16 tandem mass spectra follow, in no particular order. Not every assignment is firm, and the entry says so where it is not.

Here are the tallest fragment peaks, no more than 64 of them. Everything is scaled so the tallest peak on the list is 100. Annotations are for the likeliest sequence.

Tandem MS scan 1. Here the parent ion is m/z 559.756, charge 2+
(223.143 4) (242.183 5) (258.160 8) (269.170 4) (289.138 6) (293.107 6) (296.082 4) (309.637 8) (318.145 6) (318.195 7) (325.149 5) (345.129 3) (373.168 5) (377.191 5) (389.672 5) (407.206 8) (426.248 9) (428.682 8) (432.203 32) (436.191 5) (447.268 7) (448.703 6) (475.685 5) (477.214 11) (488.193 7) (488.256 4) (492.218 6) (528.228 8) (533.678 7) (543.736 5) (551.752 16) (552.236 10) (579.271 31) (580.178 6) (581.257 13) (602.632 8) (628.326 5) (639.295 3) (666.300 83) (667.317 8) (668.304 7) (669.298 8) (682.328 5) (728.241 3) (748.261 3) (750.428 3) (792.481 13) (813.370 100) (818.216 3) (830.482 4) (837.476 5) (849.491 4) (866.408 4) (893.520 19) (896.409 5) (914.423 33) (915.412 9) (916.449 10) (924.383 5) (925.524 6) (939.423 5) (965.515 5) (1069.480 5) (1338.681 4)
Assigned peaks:
432.203 y3
448.703 y7-H2O(2+)
579.271 y4
666.300 y5
669.298 b6-H2O
813.370 y6
896.409 y7-H2O
914.423 y7
First choice: GFTFSFPC[Carbamidomethyl]R
Confidence: 0.99

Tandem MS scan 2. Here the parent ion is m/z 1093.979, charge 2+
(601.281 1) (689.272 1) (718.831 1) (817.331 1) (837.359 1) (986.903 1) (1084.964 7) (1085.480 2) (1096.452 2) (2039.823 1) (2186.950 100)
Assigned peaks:
601.281 y5
689.272 b6
1084.964 parent-H2O(2+)
1085.480 parent-NH3(2+)
2186.950 parent
First choice: FPAEDEFPDLSSHNN[Deamidated]HMAK
Confidence: 0.40
Competing matches: FPAEDEFPDLSSHN[Deamidated]NHMAK (prob. 0.10); FPAEDEFPDLSSHNNHMAK picked at isotope +1 (prob. 0.05)

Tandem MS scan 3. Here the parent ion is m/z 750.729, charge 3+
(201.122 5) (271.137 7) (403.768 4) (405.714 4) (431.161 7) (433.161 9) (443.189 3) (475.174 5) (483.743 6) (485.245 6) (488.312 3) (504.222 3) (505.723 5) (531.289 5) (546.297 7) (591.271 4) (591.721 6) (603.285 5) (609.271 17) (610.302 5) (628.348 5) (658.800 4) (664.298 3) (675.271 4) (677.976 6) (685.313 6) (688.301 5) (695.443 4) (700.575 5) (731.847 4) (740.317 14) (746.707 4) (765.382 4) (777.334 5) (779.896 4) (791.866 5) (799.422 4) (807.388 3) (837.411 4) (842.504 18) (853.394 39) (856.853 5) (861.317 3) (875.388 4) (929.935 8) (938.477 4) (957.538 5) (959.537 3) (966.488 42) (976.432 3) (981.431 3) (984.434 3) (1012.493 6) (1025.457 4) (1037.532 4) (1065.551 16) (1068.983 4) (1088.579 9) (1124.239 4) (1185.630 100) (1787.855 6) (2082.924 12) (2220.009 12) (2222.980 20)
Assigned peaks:
201.122 int(TV)
431.161 int(PMDS)
483.743 b8(2+)
488.312 y4
504.222 b4-H2O
591.271 b5-H2O
609.271 b5
740.317 b6
842.504 y8
853.394 b7
957.538 y9
966.488 b8
1065.551 b9
1088.579 y10
1185.630 y11
First choice: HQQQSMLLVPMDSPGITVIR
Confidence: 0.90

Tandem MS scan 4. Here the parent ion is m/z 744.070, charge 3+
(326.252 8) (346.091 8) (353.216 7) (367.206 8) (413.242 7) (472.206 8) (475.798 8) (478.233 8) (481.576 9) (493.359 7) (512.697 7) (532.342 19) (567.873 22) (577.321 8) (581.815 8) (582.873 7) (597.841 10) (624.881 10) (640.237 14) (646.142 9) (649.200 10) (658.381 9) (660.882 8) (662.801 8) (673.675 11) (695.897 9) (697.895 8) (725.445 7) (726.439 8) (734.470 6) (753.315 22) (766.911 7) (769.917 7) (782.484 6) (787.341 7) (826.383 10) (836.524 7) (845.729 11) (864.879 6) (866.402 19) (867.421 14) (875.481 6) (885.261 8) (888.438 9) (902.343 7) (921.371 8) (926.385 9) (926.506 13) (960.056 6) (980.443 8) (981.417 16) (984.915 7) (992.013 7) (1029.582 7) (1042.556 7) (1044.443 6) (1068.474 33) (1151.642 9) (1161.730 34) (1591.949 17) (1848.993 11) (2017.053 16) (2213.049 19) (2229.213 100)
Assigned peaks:
367.206 int(KHT)
624.881 b11(2+)
640.237 y5
753.315 y6
866.402 y7
888.438 y15(2+)
981.417 y8
1068.474 y9
1161.730 b10
2017.053 y17
First choice: VLLKHTKEIVSDLIDSC[Carbamidomethyl]MK picked at isotope +1
Confidence: 0.90

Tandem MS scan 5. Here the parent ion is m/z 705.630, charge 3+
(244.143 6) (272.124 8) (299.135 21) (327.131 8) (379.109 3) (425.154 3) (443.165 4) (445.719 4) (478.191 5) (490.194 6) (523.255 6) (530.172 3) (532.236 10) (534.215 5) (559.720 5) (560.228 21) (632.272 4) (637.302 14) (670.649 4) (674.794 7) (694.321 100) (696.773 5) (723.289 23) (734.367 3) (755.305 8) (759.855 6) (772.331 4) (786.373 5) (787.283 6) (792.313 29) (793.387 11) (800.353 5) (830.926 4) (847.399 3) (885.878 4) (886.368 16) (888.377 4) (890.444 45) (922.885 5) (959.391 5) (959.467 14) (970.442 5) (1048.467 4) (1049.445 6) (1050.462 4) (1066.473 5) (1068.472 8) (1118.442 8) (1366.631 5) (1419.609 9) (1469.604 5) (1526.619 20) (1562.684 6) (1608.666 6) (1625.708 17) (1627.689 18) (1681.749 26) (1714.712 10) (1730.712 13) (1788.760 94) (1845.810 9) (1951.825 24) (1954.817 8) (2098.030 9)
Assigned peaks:
299.135 a2
327.131 b2
445.719 y8(2+)
490.194 b3
523.255 y4
637.302 y5
694.321 y6
755.305 y12-NH3(2+)
793.387 y7
886.368 y14-NH3(2+)
890.444 y8
1050.462 y9
1526.619 y12
1608.666 y13-NH3
1625.708 y13
1788.760 y14
1951.825 y15
First choice: YYYVC[Carbamidomethyl]H[Oxidation]YC[Carbamidomethyl]PVGNYQGR
Confidence: 0.70

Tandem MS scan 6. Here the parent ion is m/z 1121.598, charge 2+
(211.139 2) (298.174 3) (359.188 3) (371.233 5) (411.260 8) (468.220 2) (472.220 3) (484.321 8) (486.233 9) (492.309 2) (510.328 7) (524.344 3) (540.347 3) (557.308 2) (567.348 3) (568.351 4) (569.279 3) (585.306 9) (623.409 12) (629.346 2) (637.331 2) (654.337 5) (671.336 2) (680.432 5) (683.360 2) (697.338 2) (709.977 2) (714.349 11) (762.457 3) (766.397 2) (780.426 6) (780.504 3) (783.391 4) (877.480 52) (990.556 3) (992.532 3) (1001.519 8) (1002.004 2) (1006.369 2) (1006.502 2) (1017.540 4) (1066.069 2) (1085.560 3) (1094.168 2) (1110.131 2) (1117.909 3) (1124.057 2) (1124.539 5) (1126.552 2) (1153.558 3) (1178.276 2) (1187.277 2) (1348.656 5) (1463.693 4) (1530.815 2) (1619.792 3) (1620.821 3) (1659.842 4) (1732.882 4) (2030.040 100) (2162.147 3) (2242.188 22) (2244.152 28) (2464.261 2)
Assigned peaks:
298.174 int(PSI)
371.233 y3
411.260 int(PSII)
484.321 y4
492.309 b5-H2O
510.328 b5
567.348 int(PSIIGV)
623.409 b6
680.432 b7
990.556 b10-H2O
1006.502 y18-H2O(2+)
1348.656 y11
1463.693 y12
1619.792 y14
1732.882 y15
2030.040 y18
2242.188 parent
First choice: IVPSIIGVN[Deamidated]NQEC[Carbamidomethyl]GYILPVR
Confidence: 0.85

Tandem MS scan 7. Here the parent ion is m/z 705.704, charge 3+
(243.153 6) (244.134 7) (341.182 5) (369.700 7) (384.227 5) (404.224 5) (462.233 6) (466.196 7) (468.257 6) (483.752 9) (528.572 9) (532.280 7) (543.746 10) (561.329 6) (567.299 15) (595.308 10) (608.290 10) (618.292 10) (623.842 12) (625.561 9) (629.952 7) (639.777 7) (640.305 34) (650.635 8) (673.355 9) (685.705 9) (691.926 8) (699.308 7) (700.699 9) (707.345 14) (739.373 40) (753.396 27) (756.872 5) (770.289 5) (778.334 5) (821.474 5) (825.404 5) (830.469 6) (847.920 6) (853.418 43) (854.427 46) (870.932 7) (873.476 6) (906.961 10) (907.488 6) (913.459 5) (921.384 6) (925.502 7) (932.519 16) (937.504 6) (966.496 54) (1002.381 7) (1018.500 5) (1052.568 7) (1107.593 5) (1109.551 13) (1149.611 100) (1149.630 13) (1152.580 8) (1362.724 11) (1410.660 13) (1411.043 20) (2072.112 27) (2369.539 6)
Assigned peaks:
384.227 int(GVNL)
468.257 int(PQK[Carbamyl]A)
483.752 b10(2+)
532.280 b11(2+)
640.305 b7
673.355 b13-NH3(2+)
739.373 b8
753.396 y7
853.418 b9
854.427 b17-NH3(2+)
966.496 b10
1052.568 y9
1149.611 y10
1362.724 b13
First choice: AHSSTVGVNLPQK[Carbamyl]ASGFLMK
Confidence: 0.40

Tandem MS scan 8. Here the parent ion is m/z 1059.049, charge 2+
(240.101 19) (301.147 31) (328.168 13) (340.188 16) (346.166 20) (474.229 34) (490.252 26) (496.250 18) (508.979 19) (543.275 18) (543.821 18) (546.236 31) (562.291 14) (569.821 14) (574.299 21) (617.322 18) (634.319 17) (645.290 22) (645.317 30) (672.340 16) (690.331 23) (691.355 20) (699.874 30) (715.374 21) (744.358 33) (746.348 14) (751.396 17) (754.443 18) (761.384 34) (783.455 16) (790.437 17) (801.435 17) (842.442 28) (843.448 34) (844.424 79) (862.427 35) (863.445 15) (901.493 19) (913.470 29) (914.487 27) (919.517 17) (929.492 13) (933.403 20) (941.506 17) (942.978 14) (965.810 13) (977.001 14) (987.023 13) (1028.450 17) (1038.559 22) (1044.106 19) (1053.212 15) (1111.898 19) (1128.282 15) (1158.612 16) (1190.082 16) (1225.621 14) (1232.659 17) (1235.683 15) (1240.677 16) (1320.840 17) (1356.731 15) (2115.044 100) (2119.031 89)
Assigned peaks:
346.166 y3
474.229 y4
562.291 b5
672.340 b6-H2O
744.358 b7-NH3
761.384 b7
844.424 b8-H2O
862.427 b8
1158.612 y10
1356.731 y12
First choice: LEAFTQATPVPLEFVQQAQ
Confidence: 0.80

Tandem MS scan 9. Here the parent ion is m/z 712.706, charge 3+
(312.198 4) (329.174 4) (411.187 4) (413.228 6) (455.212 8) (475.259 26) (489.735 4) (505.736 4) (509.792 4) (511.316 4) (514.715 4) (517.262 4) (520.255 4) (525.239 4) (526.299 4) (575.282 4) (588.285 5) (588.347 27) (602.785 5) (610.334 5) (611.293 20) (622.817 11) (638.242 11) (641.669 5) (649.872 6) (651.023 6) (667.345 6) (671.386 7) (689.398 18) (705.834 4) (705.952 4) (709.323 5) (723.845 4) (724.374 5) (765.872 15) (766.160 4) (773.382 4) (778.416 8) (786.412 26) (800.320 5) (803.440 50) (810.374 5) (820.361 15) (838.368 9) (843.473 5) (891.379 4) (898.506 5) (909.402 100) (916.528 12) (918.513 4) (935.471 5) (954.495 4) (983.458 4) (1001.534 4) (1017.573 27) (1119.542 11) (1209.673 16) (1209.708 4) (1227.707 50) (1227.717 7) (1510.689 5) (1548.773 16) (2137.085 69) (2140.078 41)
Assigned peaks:
455.212 b9(2+)
475.259 y5
588.347 y6
638.242 b6
649.872 y13(2+)
667.345 b13(2+)
671.386 y7-H2O
689.398 y7
724.374 b14(2+)
765.872 b15-H2O(2+)
786.412 y8-NH3
803.440 y8
810.374 a8
820.361 b8-H2O
838.368 b8
891.379 b9-H2O
898.506 y9-H2O
909.402 b9
916.528 y9
1017.573 y10
1119.542 b11
1209.708 y12-H2O
1227.707 y12
1548.773 b15
First choice: AEHANDSLAPITLNTITAAGR
Confidence: 0.90

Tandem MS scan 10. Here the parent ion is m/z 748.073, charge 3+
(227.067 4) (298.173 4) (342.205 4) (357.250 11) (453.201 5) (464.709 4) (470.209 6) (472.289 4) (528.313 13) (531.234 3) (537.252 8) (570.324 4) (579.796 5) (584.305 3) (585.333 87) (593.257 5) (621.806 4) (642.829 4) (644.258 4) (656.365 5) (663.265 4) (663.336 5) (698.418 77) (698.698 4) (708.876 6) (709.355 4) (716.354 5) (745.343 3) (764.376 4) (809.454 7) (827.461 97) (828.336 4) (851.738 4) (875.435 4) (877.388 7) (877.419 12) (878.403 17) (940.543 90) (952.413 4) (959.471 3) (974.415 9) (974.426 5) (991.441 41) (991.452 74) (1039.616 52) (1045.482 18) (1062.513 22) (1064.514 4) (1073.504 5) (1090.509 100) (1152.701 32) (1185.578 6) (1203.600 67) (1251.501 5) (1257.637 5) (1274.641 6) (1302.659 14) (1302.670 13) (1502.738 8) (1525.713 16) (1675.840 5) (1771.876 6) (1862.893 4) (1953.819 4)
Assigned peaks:
342.205 int(VIE)
357.250 y3
528.313 y5
537.252 b10-NH3(2+)
585.333 y6
593.257 b5
642.829 b12-H2O(2+)
698.418 y7
745.343 b7-H2O
809.454 y8-H2O
827.461 y8
940.543 y9
974.426 b9-NH3
991.452 b9
1039.616 y10
1090.509 b10
1152.701 y11
1185.578 b11-H2O
1203.600 b11
1302.670 b12
First choice: KSDFN[Deamidated]GLNNVLVIELGGNPLK
Confidence: 0.90

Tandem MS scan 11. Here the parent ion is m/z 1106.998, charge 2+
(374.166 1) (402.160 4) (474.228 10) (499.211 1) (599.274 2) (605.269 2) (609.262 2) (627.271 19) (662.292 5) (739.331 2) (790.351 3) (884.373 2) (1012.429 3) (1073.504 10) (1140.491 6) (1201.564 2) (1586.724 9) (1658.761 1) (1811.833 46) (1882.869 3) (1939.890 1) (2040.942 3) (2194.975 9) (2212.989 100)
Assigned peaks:
374.166 a5
402.160 b5
474.228 y4
499.211 b6
599.274 a8
605.269 y5
609.262 b8-H2O
627.271 b8
662.292 y6
790.351 y7
884.373 b11
1012.429 b12
1073.504 y10
1140.491 b14
1201.564 y12
1586.724 y16
1811.833 y19
1882.869 y20
1939.890 y21
2040.942 y22
2212.989 parent
First choice: GDTGAPGAP[Oxidation]GSQGAP[Oxidation]GLQGMP[Oxidation]GER
Confidence: 0.70

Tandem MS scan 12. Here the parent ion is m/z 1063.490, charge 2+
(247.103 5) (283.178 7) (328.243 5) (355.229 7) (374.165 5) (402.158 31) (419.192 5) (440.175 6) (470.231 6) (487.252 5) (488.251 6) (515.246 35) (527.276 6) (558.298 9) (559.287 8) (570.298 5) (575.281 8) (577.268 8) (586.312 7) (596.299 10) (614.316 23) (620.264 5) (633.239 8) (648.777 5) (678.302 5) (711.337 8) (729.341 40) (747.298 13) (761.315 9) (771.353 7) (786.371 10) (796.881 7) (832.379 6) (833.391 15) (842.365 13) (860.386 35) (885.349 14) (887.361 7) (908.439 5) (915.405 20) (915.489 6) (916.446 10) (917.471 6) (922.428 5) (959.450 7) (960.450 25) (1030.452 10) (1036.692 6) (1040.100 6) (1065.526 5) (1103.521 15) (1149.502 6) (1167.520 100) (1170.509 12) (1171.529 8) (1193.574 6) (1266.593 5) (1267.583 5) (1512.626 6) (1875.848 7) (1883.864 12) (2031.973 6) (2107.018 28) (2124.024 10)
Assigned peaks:
283.178 int(PGK)
374.165 a5
402.158 b5
487.252 a6
515.246 b6
596.299 b7-H2O
614.316 b7
633.239 int(PM[Oxidation]C[Carbamidomethyl]VE)
711.337 b8-H2O
729.341 b8
842.365 b9-H2O
860.386 b9
885.349 y7
959.450 b10
1103.521 y10-CH4SO
1149.502 y10-H2O
1167.520 y10
1266.593 y11
First choice: SGDAAIVDMVPGKPM[Oxidation]C[Carbamidomethyl]VESF
Confidence: 0.55
Competing matches: SGDAAIVDMVPGKP[Oxidation]MC[Carbamidomethyl]VESF (prob. 0.25); SGDAAIVDMVP[Oxidation]GKPMC[Carbamidomethyl]VESF (prob. 0.10)
The peaks do not settle the modification site.

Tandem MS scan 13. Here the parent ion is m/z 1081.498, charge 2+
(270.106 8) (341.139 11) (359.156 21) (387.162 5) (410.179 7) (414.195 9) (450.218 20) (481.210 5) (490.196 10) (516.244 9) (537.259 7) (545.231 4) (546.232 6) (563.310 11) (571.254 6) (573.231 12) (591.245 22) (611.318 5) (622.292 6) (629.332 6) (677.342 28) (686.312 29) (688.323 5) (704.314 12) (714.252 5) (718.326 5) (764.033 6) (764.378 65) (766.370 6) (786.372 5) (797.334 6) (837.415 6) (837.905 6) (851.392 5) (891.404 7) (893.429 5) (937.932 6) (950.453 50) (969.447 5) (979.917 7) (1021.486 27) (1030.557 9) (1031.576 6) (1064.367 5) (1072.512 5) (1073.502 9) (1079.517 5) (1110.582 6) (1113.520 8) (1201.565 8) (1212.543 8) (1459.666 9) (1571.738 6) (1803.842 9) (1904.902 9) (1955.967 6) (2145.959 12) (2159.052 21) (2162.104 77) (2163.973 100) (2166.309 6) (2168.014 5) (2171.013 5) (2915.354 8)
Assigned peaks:
270.106 b3-H2O
359.156 b4
450.218 y4
490.196 b5
563.310 y5
573.231 b6-H2O
591.245 b6
677.342 y6
686.312 b7-H2O
764.378 y7
786.372 y14(2+)
893.429 y16-H2O(2+)
937.932 y17(2+)
950.453 y8
1021.486 y9
1072.512 parent-H2O(2+)
1212.543 b12
1571.738 y14
1803.842 y16
First choice: GETAMTIN[Ammonia-loss]GPWAWSNIDTSK
Confidence: 0.70

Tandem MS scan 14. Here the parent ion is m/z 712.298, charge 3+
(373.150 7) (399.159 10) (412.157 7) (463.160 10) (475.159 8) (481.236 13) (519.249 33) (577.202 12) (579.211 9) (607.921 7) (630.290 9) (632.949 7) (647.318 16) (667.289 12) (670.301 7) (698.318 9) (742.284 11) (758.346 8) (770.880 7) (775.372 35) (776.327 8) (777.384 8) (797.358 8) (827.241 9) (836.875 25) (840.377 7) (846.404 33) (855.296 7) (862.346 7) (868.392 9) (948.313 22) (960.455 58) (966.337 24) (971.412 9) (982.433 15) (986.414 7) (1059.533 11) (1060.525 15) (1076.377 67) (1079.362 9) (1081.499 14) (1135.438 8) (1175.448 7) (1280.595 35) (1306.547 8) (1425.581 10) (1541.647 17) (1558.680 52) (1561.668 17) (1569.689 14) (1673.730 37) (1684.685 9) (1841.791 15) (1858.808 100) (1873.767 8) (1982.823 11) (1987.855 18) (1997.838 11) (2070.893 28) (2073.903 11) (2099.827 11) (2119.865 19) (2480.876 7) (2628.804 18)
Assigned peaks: no ion series assigned
First choice: not identified

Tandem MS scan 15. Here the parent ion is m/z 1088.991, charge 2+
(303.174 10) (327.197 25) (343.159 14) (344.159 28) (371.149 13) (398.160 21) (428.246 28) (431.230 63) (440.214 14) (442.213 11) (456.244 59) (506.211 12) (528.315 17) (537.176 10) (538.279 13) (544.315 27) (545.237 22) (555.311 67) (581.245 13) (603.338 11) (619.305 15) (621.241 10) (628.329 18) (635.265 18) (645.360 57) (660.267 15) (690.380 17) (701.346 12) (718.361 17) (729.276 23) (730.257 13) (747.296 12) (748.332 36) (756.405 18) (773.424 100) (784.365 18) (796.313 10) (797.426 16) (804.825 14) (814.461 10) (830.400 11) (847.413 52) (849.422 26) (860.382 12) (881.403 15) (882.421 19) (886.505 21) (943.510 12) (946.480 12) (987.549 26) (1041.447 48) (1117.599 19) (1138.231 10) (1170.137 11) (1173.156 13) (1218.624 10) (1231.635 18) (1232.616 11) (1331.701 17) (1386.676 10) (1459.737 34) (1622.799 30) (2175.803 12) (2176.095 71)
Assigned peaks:
398.160 b4
545.237 b5
660.267 b6
729.276 b7-H2O
730.257 b7-NH3
747.296 b7
784.365 y7
860.382 b8
881.403 y8
1041.447 y9
First choice: [Delta:H(2)C(2)]-EGANFDSIYIC[Carbamidomethyl]PSTFAC[Carbamidomethyl]AK
Confidence: 0.40

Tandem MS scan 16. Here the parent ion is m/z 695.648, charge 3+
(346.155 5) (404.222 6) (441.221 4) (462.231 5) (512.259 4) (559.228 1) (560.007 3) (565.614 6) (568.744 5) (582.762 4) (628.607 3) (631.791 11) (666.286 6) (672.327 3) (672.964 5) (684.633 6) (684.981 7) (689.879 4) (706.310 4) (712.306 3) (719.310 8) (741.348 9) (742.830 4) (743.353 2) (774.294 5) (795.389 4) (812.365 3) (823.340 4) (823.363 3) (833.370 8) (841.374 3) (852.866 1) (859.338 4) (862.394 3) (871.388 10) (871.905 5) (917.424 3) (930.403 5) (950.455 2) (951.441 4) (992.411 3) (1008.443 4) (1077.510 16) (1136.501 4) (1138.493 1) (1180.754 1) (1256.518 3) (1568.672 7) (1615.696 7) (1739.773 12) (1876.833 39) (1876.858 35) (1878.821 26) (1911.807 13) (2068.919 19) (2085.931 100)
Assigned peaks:
346.155 b3
404.222 y4
441.221 int(HGVF)
568.744 y10(2+)
631.791 b11(2+)
823.363 y7
833.370 y14-NH3(2+)
841.374 b14(2+)
930.403 y16-NH3(2+)
1008.443 y9
1077.510 b9
1136.501 y10
1256.518 y11-NH3
1739.773 y15
1876.833 y16
First choice: AHHGVFYHQGQC[Carbamidomethyl]C[Carbamidomethyl]VAASR
Confidence: 0.60

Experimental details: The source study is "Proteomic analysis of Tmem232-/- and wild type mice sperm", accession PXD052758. This sample is of Mus musculus origin. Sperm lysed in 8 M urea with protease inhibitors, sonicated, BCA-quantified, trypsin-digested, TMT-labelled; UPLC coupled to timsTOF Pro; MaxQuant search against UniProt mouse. Protease used: trypsin. MS instrument: timsTOF Pro. Charge deconvolution was applied to those fragments whose charge was readable.